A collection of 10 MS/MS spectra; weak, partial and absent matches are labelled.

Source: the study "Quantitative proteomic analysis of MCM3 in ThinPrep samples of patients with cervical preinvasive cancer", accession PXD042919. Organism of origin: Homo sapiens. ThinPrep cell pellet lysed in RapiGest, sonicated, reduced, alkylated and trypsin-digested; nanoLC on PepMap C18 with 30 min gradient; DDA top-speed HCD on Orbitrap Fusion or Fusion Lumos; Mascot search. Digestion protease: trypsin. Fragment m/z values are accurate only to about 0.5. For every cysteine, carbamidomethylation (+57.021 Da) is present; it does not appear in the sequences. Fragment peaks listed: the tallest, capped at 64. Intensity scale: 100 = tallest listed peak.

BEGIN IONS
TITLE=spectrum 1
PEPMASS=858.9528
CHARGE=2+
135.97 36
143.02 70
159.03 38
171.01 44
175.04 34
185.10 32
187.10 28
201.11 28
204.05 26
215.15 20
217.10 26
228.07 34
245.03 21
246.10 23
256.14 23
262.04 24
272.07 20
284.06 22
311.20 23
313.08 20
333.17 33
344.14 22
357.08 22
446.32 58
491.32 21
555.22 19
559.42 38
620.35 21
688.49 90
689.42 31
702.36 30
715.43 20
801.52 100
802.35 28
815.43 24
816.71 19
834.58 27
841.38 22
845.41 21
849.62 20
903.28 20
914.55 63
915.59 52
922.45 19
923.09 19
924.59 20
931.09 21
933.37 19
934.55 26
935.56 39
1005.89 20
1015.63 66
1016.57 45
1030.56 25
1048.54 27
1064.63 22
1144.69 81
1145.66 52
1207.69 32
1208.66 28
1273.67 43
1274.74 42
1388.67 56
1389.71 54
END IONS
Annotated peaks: no assignments
Peptide matches: no confident match

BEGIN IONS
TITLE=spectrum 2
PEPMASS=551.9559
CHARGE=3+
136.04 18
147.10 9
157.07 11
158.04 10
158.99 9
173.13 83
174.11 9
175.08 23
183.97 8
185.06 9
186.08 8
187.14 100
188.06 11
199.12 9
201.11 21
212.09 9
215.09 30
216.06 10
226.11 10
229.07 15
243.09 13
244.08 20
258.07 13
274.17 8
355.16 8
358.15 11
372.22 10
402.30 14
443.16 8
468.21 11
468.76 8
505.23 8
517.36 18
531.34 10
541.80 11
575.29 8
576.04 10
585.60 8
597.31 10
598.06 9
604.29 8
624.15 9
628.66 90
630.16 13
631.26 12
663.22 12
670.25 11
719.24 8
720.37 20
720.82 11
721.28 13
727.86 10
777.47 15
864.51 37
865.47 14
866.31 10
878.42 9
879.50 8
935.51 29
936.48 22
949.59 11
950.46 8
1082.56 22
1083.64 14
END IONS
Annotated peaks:
  175.08 y1 +R
  274.17 y2 +V
  402.30 y3 +K
  517.36 y4 +D
  777.47 y6 +FI
  864.51 y7 +S
  935.51 y8 +A
  468.21 y8++
  1082.56 y9 +F
  541.80 y9++
  663.22 y11++ +NQ[+0.9840]
  720.37 y12++ +N
  215.09 b2 +TL
  443.16 b4 +NN
  719.24 b6 +Q[+0.9840]F
  157.07 y1-H2O
  187.14 a2
  865.47 y7 isotope
  936.48 y8 isotope
  1083.64 y9 isotope
Peptide matches:
  TLNNQ[+0.9840]FASFIDKVR (confidence 0.65)
  TLNN[+0.9840]QFASFIDKVR (confidence 0.20)
  TLN[+0.9840]NQFASFIDKVR (confidence 0.10)

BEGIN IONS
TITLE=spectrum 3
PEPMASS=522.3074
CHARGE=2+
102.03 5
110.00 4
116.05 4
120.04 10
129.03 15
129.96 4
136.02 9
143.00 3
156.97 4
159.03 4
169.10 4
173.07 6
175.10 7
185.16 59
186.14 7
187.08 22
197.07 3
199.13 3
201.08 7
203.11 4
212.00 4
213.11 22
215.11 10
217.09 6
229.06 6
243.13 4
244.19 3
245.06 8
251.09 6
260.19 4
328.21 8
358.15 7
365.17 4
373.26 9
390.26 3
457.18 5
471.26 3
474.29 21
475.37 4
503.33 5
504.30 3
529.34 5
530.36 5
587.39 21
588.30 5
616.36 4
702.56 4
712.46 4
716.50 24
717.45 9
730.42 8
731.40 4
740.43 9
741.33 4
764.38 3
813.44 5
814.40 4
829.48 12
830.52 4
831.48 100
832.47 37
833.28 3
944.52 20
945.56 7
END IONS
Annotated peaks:
  260.19 y2 +AR[+14.0157]
  373.26 y3 +L
  474.29 y4 +T
  587.39 y5 +L
  716.50 y6 +E
  831.48 y7 +D
  944.52 y8 +L
  213.11 b2 +VL
  328.21 b3 +D
  457.18 b4 +E
  243.13 y2-NH3
  813.44 y7-H2O
  185.16 a2
  475.37 y4 isotope
  588.30 y5 isotope
  717.45 y6 isotope
  832.47 y7 isotope
  945.56 y8 isotope
Peptide matches:
  VLDELTLAR[+14.0157] (confidence 0.55)

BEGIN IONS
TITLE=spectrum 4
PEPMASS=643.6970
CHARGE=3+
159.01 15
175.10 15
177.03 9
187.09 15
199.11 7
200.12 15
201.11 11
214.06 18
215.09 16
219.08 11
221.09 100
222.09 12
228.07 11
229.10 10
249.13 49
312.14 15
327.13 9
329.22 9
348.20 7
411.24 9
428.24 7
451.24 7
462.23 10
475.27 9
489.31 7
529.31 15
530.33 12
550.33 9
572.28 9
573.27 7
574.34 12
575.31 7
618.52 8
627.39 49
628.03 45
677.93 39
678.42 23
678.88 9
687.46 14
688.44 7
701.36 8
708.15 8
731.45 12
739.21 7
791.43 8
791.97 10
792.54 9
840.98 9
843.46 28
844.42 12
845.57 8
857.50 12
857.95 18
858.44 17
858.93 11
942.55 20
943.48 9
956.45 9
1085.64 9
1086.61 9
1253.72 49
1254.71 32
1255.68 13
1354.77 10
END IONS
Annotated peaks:
  175.10 y1 +R
  475.27 y4 +GKD
  574.34 y5 +V
  687.46 y6 +L
  843.46 y8 +GV
  942.55 y9 +V
  1085.64 y10 +E[+14.0157]
  1253.72 y12 +PA
  627.39 y12++
  1354.77 y13 +T
  677.93 y13++
  791.43 y15++ +NI
  840.98 y16++ +V
  249.13 b2 +TF
  348.20 b3 +V
  462.23 b4 +N
  575.31 b5 +I
  572.28 b11++
  618.52 y12-H2O++
  221.09 a2
  688.44 y6 isotope
  943.48 y9 isotope
  1254.71 y12 isotope
Peptide matches:
  TFVNITPAE[+14.0157]VGVLVGKDR (confidence 0.90)

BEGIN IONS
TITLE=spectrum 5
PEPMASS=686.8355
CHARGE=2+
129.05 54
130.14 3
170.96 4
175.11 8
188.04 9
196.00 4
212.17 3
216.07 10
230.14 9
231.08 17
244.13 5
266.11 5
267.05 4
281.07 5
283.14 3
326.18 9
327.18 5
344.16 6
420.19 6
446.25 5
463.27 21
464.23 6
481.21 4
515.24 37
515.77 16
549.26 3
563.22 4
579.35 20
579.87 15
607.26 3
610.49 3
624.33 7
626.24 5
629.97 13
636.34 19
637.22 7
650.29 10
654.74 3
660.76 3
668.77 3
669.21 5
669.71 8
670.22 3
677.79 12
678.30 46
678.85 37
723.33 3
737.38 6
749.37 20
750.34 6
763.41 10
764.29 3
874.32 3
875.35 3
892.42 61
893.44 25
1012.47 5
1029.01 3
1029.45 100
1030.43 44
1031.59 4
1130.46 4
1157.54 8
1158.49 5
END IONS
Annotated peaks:
  175.11 y1 +R
  420.19 y3 +MN
  549.26 y4 +E
  636.34 y5 +S
  749.37 y6 +I
  892.42 y7 +E[+14.0157]
  1029.45 y8 +H
  515.24 y8++
  1157.54 y9 +K
  579.35 y9++
  629.97 y10++ +T
  216.07 b2 +NT
  344.16 b3 +K
  481.21 b4 +H
  624.33 b5 +E[+14.0157]
  737.38 b6 +I
  874.32 y7-H2O
  875.35 y7-NH3
  1012.47 y8-NH3
  326.18 b3-H2O
  463.27 b4-H2O
  607.26 b5-NH3
  188.04 a2
  678.30 precursor-H2O++
  637.22 y5 isotope
  750.34 y6 isotope
  893.44 y7 isotope
  1030.43 y8 isotope
  1158.49 y9 isotope
Peptide matches:
  NTKHE[+14.0157]ISEMNR (confidence 0.90)

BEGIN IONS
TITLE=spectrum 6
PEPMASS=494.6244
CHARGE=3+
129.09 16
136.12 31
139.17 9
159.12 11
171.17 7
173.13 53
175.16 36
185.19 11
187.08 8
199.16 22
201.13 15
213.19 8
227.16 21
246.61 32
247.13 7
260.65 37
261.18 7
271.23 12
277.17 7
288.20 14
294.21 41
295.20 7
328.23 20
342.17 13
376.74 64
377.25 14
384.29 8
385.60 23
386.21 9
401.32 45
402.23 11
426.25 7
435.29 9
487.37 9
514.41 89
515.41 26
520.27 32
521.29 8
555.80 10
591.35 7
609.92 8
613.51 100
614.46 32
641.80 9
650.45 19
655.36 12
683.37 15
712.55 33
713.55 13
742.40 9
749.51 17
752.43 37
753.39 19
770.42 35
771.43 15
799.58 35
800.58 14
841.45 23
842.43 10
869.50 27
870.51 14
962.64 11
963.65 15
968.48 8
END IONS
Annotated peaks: no assignments
Peptide matches: none found

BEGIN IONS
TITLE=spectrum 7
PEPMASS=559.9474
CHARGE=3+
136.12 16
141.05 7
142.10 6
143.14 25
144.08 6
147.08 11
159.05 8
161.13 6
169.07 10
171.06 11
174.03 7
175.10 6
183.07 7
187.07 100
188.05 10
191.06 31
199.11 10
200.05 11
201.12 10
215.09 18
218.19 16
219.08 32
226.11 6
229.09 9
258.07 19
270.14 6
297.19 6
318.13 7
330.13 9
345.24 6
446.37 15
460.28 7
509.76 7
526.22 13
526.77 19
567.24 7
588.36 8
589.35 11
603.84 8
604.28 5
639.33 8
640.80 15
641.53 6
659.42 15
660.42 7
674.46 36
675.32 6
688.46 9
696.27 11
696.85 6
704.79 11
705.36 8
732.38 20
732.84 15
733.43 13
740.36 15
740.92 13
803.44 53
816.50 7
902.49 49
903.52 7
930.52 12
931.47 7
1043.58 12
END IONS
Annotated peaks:
  147.08 y1 +K
  345.24 y6++
  509.76 y9++ +ADE[+14.0157]
  567.24 y10++ +D
  640.80 y11++ +F
  704.79 y12++ +Q
  740.36 y13++ +A
  199.11 b2 +TP
  270.14 b3 +A
  930.52 y8-NH3
  171.06 a2
  931.47 y8-NH3 isotope
Peptide matches:
  TPAQFDADE[+14.0157]LRAAMK (confidence 0.15)
  TPAQFDADELRAAMK[+14.0157] (confidence 0.15)
  TPAQFDAD[+14.0157]ELRAAMK (confidence 0.05)

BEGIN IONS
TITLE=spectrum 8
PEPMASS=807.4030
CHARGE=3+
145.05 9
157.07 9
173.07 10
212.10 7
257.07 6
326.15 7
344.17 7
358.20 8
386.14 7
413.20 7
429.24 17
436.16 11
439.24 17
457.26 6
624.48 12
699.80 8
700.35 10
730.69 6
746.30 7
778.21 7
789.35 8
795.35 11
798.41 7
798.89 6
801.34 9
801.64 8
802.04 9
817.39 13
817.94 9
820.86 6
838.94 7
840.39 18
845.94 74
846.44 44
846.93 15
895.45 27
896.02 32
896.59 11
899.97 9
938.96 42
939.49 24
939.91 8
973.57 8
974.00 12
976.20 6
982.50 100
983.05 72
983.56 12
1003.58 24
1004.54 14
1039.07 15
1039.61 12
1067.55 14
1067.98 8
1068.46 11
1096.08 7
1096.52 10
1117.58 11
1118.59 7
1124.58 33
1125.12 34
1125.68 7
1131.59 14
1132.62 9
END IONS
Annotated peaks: no assignments
Peptide matches: unknown

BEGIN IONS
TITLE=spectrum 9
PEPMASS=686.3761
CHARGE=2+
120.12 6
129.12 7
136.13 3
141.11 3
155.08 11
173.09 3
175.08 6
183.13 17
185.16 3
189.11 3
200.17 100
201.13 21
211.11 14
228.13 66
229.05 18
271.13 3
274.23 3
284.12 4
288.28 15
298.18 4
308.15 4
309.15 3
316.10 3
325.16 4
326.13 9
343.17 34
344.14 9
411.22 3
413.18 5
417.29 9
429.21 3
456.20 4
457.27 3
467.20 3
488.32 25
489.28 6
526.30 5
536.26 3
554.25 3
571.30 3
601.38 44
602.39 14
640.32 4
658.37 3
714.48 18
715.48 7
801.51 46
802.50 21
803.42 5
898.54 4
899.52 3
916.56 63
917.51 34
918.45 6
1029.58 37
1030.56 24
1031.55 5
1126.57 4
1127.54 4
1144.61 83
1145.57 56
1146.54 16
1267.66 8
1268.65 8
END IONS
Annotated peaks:
  175.08 y1 +R
  274.23 y2 +V
  417.29 y3 +E[+14.0157]
  488.32 y4 +A
  601.38 y5 +I
  714.48 y6 +I
  801.51 y7 +S
  916.56 y8 +D
  1029.58 y9 +L
  1144.61 y10 +D
  228.13 b2 +NL
  343.17 b3 +D
  456.20 b4 +L
  571.30 b5 +D
  658.37 b6 +S
  898.54 y8-H2O
  1126.57 y10-H2O
  211.11 b2-NH3
  325.16 b3-H2O
  326.13 b3-NH3
  554.25 b5-NH3
  640.32 b6-H2O
  200.17 a2
  489.28 y4 isotope
  602.39 y5 isotope
  715.48 y6 isotope
  802.50 y7 isotope
  917.51 y8 isotope
  1030.56 y9 isotope
  1145.57 y10 isotope
Peptide matches:
  NLDLDSIIAE[+14.0157]VR (confidence 0.65)
  NLDLDSIIAEVR[+14.0157] (confidence 0.25)

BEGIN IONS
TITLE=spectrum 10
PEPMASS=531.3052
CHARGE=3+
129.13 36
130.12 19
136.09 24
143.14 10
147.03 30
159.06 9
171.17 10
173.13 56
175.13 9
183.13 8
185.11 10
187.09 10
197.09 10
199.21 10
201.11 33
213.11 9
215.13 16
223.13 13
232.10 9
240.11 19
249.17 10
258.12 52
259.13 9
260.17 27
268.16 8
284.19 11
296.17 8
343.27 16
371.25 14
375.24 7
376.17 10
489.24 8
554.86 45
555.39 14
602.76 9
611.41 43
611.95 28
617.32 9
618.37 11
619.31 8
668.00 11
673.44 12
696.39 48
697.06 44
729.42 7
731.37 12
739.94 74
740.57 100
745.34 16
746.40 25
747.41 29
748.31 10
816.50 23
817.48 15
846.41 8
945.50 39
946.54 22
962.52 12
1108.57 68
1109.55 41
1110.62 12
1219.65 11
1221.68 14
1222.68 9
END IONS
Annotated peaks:
  147.03 y1 +K
  260.17 y2 +L
  673.44 y6
  816.50 y7 +E[+14.0157]
  945.50 y8 +E
  1108.57 y9 +Y
  554.86 y9++
  1221.68 y10 +I
  611.41 y10++
  668.00 y11++ +L
  696.39 y12++ +G
  739.94 y13++ +S
  201.11 b2 +IS
  258.12 b3 +G
  371.25 b4 +L
  617.32 b11++
  129.13 y1-H2O
  183.13 b2-H2O
  240.11 b3-H2O
  173.13 a2
  136.09 immonium Y
  817.48 y7 isotope
  946.54 y8 isotope
  1109.55 y9 isotope
  1222.68 y10 isotope
Peptide matches:
  ISGLIYEE[+14.0157]TRGVLK (confidence 0.85)